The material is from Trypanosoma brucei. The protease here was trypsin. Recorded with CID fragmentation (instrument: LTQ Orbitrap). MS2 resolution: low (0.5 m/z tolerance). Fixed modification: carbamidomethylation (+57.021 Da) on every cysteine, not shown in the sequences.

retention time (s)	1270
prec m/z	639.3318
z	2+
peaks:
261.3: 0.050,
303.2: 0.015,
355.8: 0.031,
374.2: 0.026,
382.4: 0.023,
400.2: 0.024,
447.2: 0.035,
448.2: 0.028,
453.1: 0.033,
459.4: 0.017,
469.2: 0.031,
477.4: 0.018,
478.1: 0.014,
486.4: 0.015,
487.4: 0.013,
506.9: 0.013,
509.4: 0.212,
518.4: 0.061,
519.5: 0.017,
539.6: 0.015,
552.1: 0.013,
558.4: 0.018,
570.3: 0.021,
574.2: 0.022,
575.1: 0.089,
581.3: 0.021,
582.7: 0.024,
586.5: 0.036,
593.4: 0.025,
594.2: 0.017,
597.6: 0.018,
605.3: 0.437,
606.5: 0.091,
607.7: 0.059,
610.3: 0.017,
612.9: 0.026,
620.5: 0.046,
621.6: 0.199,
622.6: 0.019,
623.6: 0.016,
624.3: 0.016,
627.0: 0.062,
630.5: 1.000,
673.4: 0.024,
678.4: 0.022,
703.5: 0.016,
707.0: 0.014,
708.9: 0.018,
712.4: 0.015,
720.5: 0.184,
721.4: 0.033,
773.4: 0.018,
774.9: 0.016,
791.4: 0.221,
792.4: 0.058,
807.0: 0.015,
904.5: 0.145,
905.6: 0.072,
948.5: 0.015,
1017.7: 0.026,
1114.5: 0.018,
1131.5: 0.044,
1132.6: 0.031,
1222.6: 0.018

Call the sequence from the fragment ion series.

Neutral mass 1276.649 Da (precursor m/z 639.3318, 2+).

y ladder from the C-terminus, baseline water + proton = 19.018:
y2 303.2: +284.2 = perhaps F + H, or H + M(+15.99), or K/Q + R (order unknown)
y4 447.2: +144.0 = perhaps G + S (order unknown)
y5 518.4: +71.2 = A
y6 605.3: +86.9 = S
y7 720.5: +115.2 = D
y8 791.4: +70.9 = A
y9 904.5: +113.1 = L/I
y10 1017.7: +113.2 = L/I
Subtract the last y ion from the whole peptide (MH+): 260.0 = perhaps E + M, or F + L/I, or L/I + M(+15.99), or P + Y (order unknown)

Reading from the N-terminal end, the b series starts at a proton (1.007):
b(n) 374.2: +373.2 = residues left unassigned
b(n) 673.4: +299.2 = perhaps L/I + W (order unknown)
b(n) 1131.5: +458.1 = residues left unassigned
From the last b ion to the whole peptide (MH+ - H2O): 128.1 = K/Q

b 1131.5 plus y 303.2 differs from the neutral mass plus two protons by 156.0 = R

So far the sequence reads <260.0>LLADSA<144.0>R(K/Q), with masses in place of the unread parts. I and L are not distinguished.

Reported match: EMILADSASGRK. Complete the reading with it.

260.0: EM, 260.083 by calculation
144.0: SG, 144.053 by calculation
The peptide's calculated mass is 1276.645 Da.

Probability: 99%
Explained peaks:
630.5  parent-H2O++
605.3  y6
791.4  y8
509.4  y10++
720.5  y7
904.5  y9
606.5  y6 M+1
575.1  y11++
905.6  y9 M+1
518.4  y5
792.4  y8 M+1
1131.5  b11
447.2  y4
721.4  y7 M+1
469.2  b4-H2O
1132.6  b11 M+1
1017.7  y10
374.2  b3
673.4  b6
519.5  y5 M+1
303.2  y2